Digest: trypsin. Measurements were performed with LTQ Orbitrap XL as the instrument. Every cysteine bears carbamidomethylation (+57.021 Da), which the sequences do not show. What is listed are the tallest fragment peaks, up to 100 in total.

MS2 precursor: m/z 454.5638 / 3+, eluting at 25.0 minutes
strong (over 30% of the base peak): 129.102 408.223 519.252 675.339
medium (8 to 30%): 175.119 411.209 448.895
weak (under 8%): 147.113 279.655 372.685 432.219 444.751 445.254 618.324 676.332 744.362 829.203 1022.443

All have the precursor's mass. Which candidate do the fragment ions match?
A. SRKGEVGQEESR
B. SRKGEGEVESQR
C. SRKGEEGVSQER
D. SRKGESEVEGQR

Final answer: C, SRKGEEGVSQER. Match counts for b and y ions: 2 for A, 6 for B, 8 for C and 2 for D.

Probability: 99%
Fragment matches: y1 175.119; y3 432.219; y4 519.252; y5 618.324; y6 675.339; b5++ 279.655; b7 744.362; b7++ 372.685